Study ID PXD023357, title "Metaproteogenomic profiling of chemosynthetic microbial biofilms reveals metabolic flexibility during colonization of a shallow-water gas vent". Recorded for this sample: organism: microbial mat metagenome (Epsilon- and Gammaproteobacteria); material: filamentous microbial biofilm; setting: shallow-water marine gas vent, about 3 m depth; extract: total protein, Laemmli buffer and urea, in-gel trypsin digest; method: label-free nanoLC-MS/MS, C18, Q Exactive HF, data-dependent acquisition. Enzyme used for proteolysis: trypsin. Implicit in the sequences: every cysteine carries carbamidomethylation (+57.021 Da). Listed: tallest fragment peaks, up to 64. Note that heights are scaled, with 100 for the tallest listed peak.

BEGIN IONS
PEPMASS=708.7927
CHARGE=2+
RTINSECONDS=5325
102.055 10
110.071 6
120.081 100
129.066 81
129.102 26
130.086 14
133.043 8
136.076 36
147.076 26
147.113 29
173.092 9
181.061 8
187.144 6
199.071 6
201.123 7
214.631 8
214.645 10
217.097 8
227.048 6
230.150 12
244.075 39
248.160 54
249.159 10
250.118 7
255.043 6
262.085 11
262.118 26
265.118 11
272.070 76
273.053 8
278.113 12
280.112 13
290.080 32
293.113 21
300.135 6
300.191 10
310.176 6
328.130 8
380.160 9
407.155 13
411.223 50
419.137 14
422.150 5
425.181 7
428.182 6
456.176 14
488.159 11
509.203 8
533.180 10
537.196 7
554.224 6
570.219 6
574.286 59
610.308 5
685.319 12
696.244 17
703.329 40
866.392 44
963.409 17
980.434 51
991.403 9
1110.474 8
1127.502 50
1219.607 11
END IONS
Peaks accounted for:
147.113 → y1 +K
248.160 → y2 +T
411.223 → y3 +Y
574.286 → y4 +Y
703.329 → y5 +E
866.392 → y6 +Y
980.434 → y7 +N
1127.502 → y8 +F
290.080 → b2 +EC
129.102 → y1-H2O
130.086 → y1-NH3
230.150 → y2-H2O
685.319 → y5-H2O
963.409 → y7-NH3
1110.474 → y8-NH3
272.070 → b2-H2O
419.137 → b3-H2O
533.180 → b4-H2O
696.244 → b5-H2O
102.055 → a1
262.085 → a2
250.118 → internal NY-CO
262.118 → internal FN
265.118 → internal YT
278.113 → internal NY
293.113 → internal YE
407.155 → internal NYE
422.150 → internal CFN
425.181 → internal FNY
428.182 → internal YYT
456.176 → internal YEY
554.224 → internal FNYE
570.219 → internal NYEY
120.081 → immonium F
133.043 → immonium C(cam)
136.076 → immonium Y
Sequence: ECFNYEYYTK [firm]
Monoisotopic mass: 1415.5704 Da | Explained intensity: 73% | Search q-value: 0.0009